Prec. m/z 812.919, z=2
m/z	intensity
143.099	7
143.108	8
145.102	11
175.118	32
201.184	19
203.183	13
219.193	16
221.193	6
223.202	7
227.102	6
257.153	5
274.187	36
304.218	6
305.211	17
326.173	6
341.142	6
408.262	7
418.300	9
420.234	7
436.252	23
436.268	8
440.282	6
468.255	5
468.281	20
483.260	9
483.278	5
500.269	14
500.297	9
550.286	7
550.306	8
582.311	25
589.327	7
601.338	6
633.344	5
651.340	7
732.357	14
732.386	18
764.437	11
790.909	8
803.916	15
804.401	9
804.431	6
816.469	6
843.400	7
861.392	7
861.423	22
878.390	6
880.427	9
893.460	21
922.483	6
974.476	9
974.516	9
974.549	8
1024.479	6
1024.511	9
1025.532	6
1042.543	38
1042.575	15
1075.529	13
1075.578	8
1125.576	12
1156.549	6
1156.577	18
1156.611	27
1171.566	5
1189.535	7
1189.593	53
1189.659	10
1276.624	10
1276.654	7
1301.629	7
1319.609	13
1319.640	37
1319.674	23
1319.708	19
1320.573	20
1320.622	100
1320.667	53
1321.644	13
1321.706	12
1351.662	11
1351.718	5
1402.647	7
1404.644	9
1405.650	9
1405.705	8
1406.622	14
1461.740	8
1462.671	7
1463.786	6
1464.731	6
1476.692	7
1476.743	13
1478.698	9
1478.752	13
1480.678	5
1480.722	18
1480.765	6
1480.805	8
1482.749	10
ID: [+304.2054]-MNTLEMTPEVR [99%]
Chemical formula: C61[13C]7H117N18[15N]O22S2
Theoretical neutral mass: 1623.8267 Da
Explained intensity: 28%
Bond coverage: 9 of 10
Protein's organism: Felis catus
Precursor neutral mass: 1623.823 Da
Residues whose order the peaks leave open: P8-E9
Peaks accounted for: y1 (175.118); y2 (274.187); cleaved tag (305.211); internal PEV (326.173); a1 (408.262); b1 (436.252); y4-NH3 (483.260); b2 (550.306); y5 (601.338); b3-H2O (633.344); b3 (651.340); y6 (732.357); b4 (764.437); prec-H2O++ (803.916); prec-NH3++ (804.401); y7-H2O (843.400); y7 (861.423); b5 (893.460); y8 (974.516); b6 (1024.511); y9 (1075.529); b7 (1125.576); y10-H2O (1171.566); y10 (1189.593); b9 (1351.662)

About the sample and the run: Sample: Felis catus. Cleaved with trypsin. The experiment used TripleTOF 5600 as its mass spectrometer.